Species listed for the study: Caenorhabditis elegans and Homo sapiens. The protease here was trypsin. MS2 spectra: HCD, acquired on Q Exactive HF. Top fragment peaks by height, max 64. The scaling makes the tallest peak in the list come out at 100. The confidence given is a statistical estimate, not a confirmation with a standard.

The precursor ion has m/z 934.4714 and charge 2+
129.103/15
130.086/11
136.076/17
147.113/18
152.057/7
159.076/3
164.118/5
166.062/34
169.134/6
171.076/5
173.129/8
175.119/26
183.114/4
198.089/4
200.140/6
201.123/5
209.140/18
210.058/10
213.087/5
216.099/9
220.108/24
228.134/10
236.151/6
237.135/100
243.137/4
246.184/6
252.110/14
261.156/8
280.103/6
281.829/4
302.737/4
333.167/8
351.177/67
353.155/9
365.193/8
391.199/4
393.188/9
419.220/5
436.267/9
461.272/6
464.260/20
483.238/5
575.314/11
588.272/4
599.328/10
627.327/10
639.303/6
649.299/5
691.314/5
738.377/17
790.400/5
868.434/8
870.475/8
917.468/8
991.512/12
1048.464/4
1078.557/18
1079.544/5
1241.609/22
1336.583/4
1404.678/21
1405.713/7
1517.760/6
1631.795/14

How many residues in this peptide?
The peptide has 16 residues.

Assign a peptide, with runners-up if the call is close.
#1 VHNLYYSGPVYNNTVK | 0.99

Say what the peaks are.
237.135 b2, 351.177 b3, 1241.609 y11, 1404.678 y12, 464.260 b4, 147.113 y1, 1078.557 y10, 209.140 a2, 738.377 y6, 136.076 Imm-Y, 129.103 y1-18, 252.110 int. HN, 1631.795 y14, 991.512 y9, 575.314 y5, 130.086 y1-17, 228.134 int. NL, 627.327 b5, 599.328 a5, 436.267 a4, 216.099 int. NT, 173.129 int. TV-28, 333.167 b3-18, 917.468 y8-17, 365.193 int. HNL, 1517.760 y13, 461.272 y4, 246.184 y2, 200.140 int. NL-28, 201.123 int. TV, 391.199 int. NLY, 198.089 int. NT-18, 183.114 int. TV-18